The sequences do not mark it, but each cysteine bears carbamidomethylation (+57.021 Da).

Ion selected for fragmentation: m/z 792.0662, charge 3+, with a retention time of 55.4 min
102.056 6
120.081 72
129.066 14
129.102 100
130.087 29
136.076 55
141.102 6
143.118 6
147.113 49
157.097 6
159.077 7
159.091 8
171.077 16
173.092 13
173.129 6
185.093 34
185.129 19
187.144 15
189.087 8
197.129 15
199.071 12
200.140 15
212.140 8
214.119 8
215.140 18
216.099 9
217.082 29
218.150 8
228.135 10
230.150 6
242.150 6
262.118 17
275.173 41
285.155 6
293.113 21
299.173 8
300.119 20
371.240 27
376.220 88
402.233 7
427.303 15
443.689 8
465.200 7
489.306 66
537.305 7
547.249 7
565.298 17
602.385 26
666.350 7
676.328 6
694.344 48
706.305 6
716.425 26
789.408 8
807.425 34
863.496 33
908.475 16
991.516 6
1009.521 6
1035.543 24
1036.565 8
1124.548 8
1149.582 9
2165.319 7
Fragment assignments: y1+ = 147.113 | y2+ = 218.150 | y3+ = 275.173 | y4+ = 376.220 | y5+ = 489.306 | y6+ = 602.385 | y7+ = 716.425 | y8+ = 863.496 | y10+ = 1035.543 | y11+ = 1149.582 | b2+ = 230.150 | b4+ = 402.233 | b5+ = 565.298 | b6+ = 694.344 | b7+ = 807.425 | b8+ = 908.475 | b9+ = 1009.521 | b10+ = 1124.548 | y1-H2O+ = 129.102 | y1-NH3+ = 130.087 | y2-H2O+ = 200.140 | b2-H2O+ = 212.140 | b3-H2O++ = 157.097 | b6-H2O+ = 676.328 | b7-H2O+ = 789.408 | b9-H2O+ = 991.516 | a5+ = 537.305 | a6+ = 666.350 | int(GA) = 129.066 | int(TG) = 159.077 | int(TA) = 173.092 | int(LT-CO) = 187.144 | int(TD-CO) = 189.087 | int(LT-H2O) = 197.129 | int(TD-H2O) = 199.071 | int(LT) = 215.140 | int(TN) = 216.099 | int(TD) = 217.082 | int(NI) = 228.135 | int(FN) = 262.118 | int(YE) = 293.113 | int(TAYE) = 465.200 | immonium E = 102.056 | immonium F = 120.081 | immonium Y = 136.076
Leading candidate: KTTAYELTTDTNGDFNILTGAK
Reliability: firm
Modifications: none
Precursor mass error: +2.9 ppm
Matched intensity: 82%
Bond coverage: 18 of 21
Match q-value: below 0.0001
Measured neutral mass: 2373.177 Da
Order not fixed by the main ion series: K1-T2, T3-A4, G13-D14

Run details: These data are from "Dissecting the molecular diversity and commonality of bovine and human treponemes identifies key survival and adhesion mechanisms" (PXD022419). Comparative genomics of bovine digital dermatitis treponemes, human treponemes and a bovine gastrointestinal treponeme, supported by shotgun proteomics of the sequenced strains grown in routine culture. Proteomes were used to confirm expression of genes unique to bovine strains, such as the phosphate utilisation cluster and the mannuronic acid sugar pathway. Recorded for this sample: material: cell pellet. Enzymatic digestion was performed using trypsin. The instrument in this experiment was Q Exactive.